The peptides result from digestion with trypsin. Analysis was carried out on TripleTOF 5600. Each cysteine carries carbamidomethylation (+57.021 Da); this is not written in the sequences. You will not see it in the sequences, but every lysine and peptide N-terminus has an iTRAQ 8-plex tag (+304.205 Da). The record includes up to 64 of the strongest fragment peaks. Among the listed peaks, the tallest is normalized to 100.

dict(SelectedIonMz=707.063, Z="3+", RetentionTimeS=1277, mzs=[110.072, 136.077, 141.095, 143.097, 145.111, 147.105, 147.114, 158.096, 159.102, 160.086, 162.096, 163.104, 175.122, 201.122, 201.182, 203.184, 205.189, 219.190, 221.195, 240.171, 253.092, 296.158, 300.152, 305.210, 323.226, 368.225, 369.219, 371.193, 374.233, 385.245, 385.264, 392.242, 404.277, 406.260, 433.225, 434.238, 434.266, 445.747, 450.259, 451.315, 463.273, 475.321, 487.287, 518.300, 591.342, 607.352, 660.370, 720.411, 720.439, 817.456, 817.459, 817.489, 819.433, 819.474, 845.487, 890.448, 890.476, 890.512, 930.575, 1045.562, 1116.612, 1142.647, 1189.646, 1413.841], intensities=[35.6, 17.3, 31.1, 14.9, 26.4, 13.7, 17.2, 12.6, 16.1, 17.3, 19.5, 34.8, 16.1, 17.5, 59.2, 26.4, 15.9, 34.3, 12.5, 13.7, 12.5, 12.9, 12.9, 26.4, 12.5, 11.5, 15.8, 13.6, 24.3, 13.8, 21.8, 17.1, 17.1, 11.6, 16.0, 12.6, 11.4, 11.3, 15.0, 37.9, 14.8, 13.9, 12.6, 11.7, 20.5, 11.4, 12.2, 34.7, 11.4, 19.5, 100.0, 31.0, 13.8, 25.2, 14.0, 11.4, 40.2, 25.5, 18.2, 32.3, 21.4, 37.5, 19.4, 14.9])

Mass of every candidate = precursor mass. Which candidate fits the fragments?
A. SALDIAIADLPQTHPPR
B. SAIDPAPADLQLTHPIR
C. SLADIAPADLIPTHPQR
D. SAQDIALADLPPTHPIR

D, peptide SAQDIALADLPPTHPIR. The b and y ion matches total 4 for A, 3 for B, 2 for C and 11 for D.

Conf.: 99%
Marked peaks:
110.072,Imm-H
175.122,y1
296.158,PPT internal
300.152,DIA internal
305.210,whole tag
368.225,y3-NH3
371.193,ALAD internal
392.242,b1
463.273,b2
591.342,b3
720.411,y6
817.459,y7
819.433,b5
890.476,b6
1045.562,y9
1116.612,y10
1189.646,b9
1413.841,y13